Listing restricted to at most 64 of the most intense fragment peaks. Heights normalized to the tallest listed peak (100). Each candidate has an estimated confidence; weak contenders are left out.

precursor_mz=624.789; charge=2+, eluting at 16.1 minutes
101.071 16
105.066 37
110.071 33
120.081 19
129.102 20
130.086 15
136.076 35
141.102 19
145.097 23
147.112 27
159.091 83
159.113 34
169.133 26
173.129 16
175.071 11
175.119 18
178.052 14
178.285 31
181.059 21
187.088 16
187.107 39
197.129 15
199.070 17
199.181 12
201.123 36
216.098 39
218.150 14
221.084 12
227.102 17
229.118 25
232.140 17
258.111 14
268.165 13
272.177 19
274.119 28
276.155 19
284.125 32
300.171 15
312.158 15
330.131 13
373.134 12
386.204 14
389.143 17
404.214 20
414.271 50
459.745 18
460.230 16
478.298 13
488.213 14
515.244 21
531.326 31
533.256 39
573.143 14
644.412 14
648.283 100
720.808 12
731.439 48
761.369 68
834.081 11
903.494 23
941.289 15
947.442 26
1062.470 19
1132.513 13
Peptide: VSDWIDEQEK, 99%
Protein match: Interleukin enhancer-binding factor 3 (ILF3, Q12906)
Species: Homo sapiens
Measured neutral mass: 1247.563 Da
Termini: one end was not made by the enzyme
Stretches of unproven order: V1-S2
Identified fragments:
648.283: y5
159.091: W immonium
761.369: y6
187.107: b2
533.256: y4
159.113: a2
284.125: b3-H2O
147.112: y1
947.442: y7
515.244: y4-H2O
404.214: y3
129.102: y1-H2O
1062.470: y8
276.155: y2
389.143: internal SDW
101.071: Q immonium
130.086: y1-NH3
386.204: y3-H2O
488.213: b4
373.134: internal DEQ

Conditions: The sample derives from Homo sapiens. Sample conditions: material: conditioned medium; strain: leader subpopulation. Proteolytic enzyme: trypsin. The mass spectrometer used was Thermo Orbitrap Fusion Lumos Tribrid, with HCD as the fragmentation method.